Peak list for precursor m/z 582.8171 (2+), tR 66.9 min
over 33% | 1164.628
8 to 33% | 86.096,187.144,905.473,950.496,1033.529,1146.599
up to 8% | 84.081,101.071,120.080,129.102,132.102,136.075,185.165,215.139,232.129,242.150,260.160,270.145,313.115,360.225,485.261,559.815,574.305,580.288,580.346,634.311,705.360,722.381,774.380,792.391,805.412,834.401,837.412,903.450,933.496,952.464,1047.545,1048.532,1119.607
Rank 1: TLLDQSFKNV (99%)
Mods: none; Chemical formula: C52H85N13O17; Calculated mass: 1163.6186 Da; Share of listed intensity explained: 65%; Backbone bonds with an ion: 6 of 9; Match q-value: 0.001; Protein: TIMELESS-interacting protein (TIPIN, Q9BVW5); Protein positions: 277-286; Neutral mass: 1163.620 Da
Interpreted peaks: 232.129 is y2, 360.225 is y3, 722.381 is y6, 837.412 is y7, 950.496 is y8, 215.139 is b2, 805.412 is b7, 933.496 is b8, 1047.545 is b9, 705.360 is y6-NH3, 187.144 is a2, 574.305 is precursor-NH3++, 1164.628 is precursor, 84.081 is imm K-NH3, 86.096 is imm L/I, 101.071 is imm Q, 120.080 is imm F

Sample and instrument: Source species: Homo sapiens. Recorded for this sample: run type: fraction series; strain: SK-N-MC expressing HLA-A*02:01; material: cells; health: Ewing sarcoma; treatment: untreated; extract: HLA class I peptides (bb7.2 immunoprecipitation); fraction: 2. The peptides under study were measured in the absence of a protease digestion step. The measurements were made on Orbitrap Fusion.